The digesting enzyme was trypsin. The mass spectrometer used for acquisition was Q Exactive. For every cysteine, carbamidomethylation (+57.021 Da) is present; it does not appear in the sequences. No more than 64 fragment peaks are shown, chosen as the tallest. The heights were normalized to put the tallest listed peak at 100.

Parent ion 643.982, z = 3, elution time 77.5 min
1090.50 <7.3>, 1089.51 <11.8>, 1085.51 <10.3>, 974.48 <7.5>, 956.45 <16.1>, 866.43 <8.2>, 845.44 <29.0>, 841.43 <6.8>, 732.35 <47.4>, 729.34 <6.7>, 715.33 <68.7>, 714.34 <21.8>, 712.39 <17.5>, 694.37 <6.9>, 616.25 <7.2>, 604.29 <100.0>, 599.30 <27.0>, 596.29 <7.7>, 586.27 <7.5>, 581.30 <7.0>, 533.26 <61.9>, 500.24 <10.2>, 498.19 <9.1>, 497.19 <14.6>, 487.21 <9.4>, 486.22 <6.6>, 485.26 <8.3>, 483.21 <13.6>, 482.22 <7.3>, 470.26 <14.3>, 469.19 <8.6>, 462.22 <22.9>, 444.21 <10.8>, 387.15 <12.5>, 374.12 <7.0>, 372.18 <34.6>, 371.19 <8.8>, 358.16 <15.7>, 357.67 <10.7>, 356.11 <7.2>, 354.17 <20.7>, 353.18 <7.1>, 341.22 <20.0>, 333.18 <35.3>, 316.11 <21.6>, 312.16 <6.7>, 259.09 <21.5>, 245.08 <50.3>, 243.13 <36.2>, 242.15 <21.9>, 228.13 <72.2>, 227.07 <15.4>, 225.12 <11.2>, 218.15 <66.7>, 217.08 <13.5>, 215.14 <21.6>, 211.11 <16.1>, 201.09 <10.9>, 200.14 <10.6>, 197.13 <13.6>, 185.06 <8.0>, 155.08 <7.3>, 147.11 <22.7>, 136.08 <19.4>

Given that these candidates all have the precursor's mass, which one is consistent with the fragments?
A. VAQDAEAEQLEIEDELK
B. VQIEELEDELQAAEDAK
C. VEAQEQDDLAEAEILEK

VQIEELEDELQAAEDAK, labeled B.

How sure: near certain
Peak labels:
147.11 y1
218.15 y2
333.18 y3
462.22 y4
533.26 y5
604.29 y6
732.35 y7
845.44 y8
974.48 y9
1089.51 y10
228.13 b2
341.22 b3
470.26 b4
599.30 b5
712.39 b6
841.43 b7
956.45 b8
1085.51 b9
444.21 y4-H2O
714.34 y7-H2O
715.33 y7-NH3
357.67 y7-H2O^2
211.11 b2-NH3
581.30 b5-H2O
200.14 a2
201.09 int. AE
215.14 int. IE-CO
217.08 int. ED-CO
225.12 int. IE-H2O
227.07 int. ED-H2O
242.15 int. QI
243.13 int. IE
245.08 int. ED
259.09 int. EE
316.11 int. AED
353.18 int. QIE-H2O
354.17 int. IEE-H2O
356.11 int. EDE-H2O
358.16 int. LED
371.19 int. QIE
372.18 int. IEE
374.12 int. EDE
387.15 int. AAED
485.26 int. IEEL
486.22 int. DELQ
487.21 int. ELED
500.24 int. QIEE